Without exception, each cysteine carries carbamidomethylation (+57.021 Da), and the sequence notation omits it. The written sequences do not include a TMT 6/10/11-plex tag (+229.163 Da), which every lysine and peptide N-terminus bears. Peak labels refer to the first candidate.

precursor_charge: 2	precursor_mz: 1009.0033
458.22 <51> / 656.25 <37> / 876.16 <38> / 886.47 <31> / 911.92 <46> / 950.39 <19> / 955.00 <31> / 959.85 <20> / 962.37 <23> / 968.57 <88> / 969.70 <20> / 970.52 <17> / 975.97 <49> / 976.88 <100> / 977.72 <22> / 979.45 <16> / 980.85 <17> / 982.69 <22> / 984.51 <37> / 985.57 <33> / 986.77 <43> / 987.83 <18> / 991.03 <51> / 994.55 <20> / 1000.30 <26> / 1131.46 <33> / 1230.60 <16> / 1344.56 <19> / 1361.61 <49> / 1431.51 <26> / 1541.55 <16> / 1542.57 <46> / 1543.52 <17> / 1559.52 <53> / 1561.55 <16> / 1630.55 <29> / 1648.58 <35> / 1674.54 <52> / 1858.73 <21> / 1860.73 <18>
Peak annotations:
656.25 y(6)
886.47 y(8)
1230.60 y(11)
1344.56 y(12)
1559.52 y(14)
1674.54 y(15)
458.22 b(2)
1131.46 b(8)
1361.61 b(10)
1561.55 b(12)
1648.58 b(13)
1541.55 y(14)-H2O
984.51 b(7)-H2O
1630.55 b(13)-H2O
1431.51 y(13) or b(11)-NH3
Top hit: IDQSNSQETESLSPPR
Estimated probability: 99%
Next best: none
Chemical formula: C80[13C]4H138N23[15N]O33; Calculated monoisotopic mass: 2015.9963 Da; Error: -2.1 ppm; Intensity explained: 38%; Bonds covered: 8 of 15; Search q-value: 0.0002; Stretches of unproven order: Q3-S4, S6-E8, T9-E10, S11-L12, P14-R16

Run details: Taxon: Sus scrofa domesticus. Proteolytic enzyme: trypsin. Mass spectrometer Orbitrap Fusion Lumos, fragmentation CID. Fragment m/z values are accurate only to about 0.5.